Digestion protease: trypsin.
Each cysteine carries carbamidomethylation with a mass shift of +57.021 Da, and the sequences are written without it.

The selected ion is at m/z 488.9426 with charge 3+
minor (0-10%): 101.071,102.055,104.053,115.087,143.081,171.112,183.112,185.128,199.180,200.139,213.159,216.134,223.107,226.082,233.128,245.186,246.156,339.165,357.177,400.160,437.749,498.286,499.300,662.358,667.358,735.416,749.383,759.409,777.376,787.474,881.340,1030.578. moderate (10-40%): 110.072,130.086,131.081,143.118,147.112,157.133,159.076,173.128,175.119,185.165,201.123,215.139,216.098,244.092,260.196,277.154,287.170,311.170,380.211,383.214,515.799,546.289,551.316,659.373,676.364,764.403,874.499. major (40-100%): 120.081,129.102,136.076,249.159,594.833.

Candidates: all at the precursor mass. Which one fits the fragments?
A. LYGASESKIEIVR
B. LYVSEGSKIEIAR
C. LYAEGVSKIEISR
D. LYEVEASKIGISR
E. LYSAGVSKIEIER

Answer: E
Matching b and y ions: 4 for A, 5 for B, 4 for C, 4 for D and 11 for E.

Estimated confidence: 0.99
Fragment annotation: {"175.119": "y1 +R", "546.289": "y4 +EIE", "659.373": "y5 +I", "787.474": "y6 +K", "874.499": "y7 +S", "437.749": "y7++", "515.799": "y9++ +GV", "551.316": "y10++ +A", "594.833": "y11++ +S", "676.364": "y12++ +Y", "277.154": "b2 +LY", "667.358": "y12-H2O++", "249.159": "a2", "216.098": "internal-SAG", "102.055": "immonium E", "136.076": "immonium Y"}